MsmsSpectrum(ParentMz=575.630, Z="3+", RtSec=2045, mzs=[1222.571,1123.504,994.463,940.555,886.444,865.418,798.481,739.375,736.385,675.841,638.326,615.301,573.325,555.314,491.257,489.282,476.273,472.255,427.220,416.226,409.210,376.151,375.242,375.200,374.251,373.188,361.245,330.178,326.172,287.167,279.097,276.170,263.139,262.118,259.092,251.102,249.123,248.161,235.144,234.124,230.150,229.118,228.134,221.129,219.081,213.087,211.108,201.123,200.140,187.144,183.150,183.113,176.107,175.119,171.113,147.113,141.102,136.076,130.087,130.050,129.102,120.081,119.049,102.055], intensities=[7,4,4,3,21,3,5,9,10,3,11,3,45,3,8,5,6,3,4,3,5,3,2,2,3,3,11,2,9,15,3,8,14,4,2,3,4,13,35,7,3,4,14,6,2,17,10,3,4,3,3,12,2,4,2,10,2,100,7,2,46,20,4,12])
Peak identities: 102.055 -> E immonium | 120.081 -> F immonium | 129.102 -> y1-H2O | 130.087 -> y1-NH3 | 136.076 -> Y immonium | 147.113 -> y1 | 200.140 -> a2 | 201.123 -> int VE-CO | 211.108 -> b2-NH3 | 213.087 -> int PD | 228.134 -> b2 | 229.118 -> int VE | 230.150 -> y2-H2O | 234.124 -> int NF-CO | 248.161 -> y2 | 259.092 -> int EE | 262.118 -> int NF | 276.170 -> int FK | 287.167 -> y5++ | 326.172 -> int PDL | 361.245 -> y3 | 375.200 -> b3 | 375.242 -> int FKV | 376.151 -> int YPD | 427.220 -> int PDLT | 476.273 -> y4 | 489.282 -> int NFKV | 555.314 -> y5-H2O | 573.325 -> y5 | 675.841 -> y11++ | 736.385 -> y6 | 739.375 -> b12++ | 865.418 -> y7 | 994.463 -> y8 | 1123.504 -> y9 | 1222.571 -> y10
Suggested sequence: LNFKVEEEYPDLTK
Confidence in the match: confident, 99%
Molecular formula: C79H121N17O26
Calculated mass: 1723.8669 Da
Matched intensity: 72%
Bond coverage: 12 of 13
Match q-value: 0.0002
Neutral mass: 1723.868 Da

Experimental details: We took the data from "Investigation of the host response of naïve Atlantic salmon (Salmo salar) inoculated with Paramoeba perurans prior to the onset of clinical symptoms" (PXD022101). The material is from Salmo salar. Proteolytic enzyme: trypsin. Fragmentation was carried out by HCD, with Q Exactive as the instrument.